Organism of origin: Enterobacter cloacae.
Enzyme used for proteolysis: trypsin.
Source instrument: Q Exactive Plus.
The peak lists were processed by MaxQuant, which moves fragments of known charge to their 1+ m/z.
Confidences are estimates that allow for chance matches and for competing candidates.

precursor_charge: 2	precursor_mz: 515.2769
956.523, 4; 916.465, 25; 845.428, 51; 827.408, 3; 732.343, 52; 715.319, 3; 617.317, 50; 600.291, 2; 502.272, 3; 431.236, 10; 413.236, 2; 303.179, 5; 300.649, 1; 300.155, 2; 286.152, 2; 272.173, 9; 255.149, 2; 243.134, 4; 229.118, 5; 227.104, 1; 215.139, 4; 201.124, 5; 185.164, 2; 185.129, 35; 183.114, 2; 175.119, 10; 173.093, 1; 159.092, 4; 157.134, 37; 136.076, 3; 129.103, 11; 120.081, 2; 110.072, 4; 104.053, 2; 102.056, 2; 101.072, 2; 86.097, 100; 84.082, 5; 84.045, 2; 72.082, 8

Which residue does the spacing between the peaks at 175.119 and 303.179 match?
Here the gap is 128.060, a match for glutamine (Q) with its residue mass of 128.059.

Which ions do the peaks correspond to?
175.119: y1 +R
303.179: y2 +Q
431.236: y3 +Q
617.317: y4 +W
732.343: y5 +D
845.428: y6 +L
916.465: y7 +A
185.129: b2 +LA
413.236: b4 +LD
286.152: y2-NH3
600.291: y4-NH3
300.649: y4-NH3²⁺
715.319: y5-NH3
157.134: a2
201.124: internal-LD-CO
229.118: internal-LD
300.155: internal-ALD
84.045: imm Q-NH3
86.097: imm L/I
101.072: imm Q
159.092: imm W

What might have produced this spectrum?
#1 LALDWQQR: high

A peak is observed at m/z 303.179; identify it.
m/z 303.179 is labelled y2, which refers to the last 2 residues (QR), charge 1+.

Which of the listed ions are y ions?
y1, y2, y3, y4, y5, y6 and y7.